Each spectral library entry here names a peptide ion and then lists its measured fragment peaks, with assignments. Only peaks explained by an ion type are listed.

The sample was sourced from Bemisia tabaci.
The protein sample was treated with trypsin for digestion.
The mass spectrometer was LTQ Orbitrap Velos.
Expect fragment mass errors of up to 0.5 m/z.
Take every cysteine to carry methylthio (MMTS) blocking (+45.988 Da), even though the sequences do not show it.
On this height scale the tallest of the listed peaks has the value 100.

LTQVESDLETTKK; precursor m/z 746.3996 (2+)
442.42	12	b4
477.37	22	y4
571.28	15	b5
606.42	16	y5
639.44	45	y11^2+
690.03	76	y12^2+
719.43	45	y6
720.42	13	y6 isotope
737.18	73	parent-18^2+
755.38	10	b7-18
834.39	23	y7
921.41	71	y8
922.35	17	y8 isotope
1050.38	100	y9
1051.37	35	y9 isotope
1149.39	60	y10
1150.34	24	y10 isotope
1277.49	11	y11
Confidence: 0.99